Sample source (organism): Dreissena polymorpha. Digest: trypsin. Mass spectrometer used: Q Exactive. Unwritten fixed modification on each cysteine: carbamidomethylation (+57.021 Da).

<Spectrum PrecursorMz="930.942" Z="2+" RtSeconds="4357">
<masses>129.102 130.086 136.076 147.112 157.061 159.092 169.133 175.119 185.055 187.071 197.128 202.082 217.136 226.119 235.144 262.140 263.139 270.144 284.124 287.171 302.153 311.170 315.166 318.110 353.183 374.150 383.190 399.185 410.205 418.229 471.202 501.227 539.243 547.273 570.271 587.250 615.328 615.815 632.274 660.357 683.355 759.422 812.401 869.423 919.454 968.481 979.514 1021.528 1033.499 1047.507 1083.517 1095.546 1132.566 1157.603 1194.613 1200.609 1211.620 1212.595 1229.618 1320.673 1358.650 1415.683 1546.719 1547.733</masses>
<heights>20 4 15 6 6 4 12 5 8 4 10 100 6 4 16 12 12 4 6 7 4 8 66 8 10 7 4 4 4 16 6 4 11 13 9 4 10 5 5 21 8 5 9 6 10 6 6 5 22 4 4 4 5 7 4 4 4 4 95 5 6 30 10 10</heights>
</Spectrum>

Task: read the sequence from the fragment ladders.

The precursor is at m/z 930.942, its charge is 2+, and its neutral mass is 1859.869 Da.

The y ions, taken from the C-terminus, build up from water plus a proton (19.018):
y1 147.112: +128.094 = K
y2 262.140: +115.028 = D
y? 418.229: +156.089 = a gap that could be R, or G + V
y? 547.273: +129.044 = E
y? 660.357: +113.084 = L/I
y? 759.422: +99.065 = V
y? 919.454: +160.032 = C(+57.02)
y? 1033.499: +114.045 = N
y? 1132.566: +99.067 = V
y? 1229.618: +97.052 = P
y? 1358.650: +129.032 = E
y? 1415.683: +57.033 = G
y? 1546.719: +131.036 = M
How far from the last y ion to MH+? 314.16 = a gap that could be K + W, or Q + W

b series (read from the N-terminus; start 1.007, a proton):
b2 202.082: +201.075 = a gap that could be N + S
b3 315.166: +113.084 = L/I
b? 632.274: +317.108 = a gap that could be M + W

Reading, N- to C-terminus: <201.075>LMGEPVNCVLE<156.089>DK (unresolved stretches are given as masses). Each L may be isoleucine.

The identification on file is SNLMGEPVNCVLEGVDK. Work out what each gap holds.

Gap 201.075 -> SN (201.075)
Gap 156.089 -> GV (156.090)
The whole peptide comes to 1859.876 Da, against 1859.869 measured.

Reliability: 0.99
Ions assigned:
y(1)	147.112
y(2)	262.140
y(4)	418.229
y(5)	547.273
y(6)	660.357
y(7)	759.422
y(8)	919.454
y(9)	1033.499
y(10)	1132.566
y(11)	1229.618
y(12)	1358.650
y(13)	1415.683
y(14)	1546.719
b(2)	202.082
b(3)	315.166
b(6)	632.274
y(1)-H2O	129.102
y(1)-NH3	130.086
y(11)-NH3	1212.595
b(2)-NH3	185.055
a(3)	287.171
internal PV-CO	169.133
internal GE	187.071
internal PV	197.128
internal GEP	284.124
internal LMG	302.153
internal PVN	311.170
internal MGE	318.110
internal VNC	374.150
internal GEPV	383.190
internal PVNC	471.202
internal PVNCV	570.271
internal PVNCVL	683.355
y(14) iso1	1547.733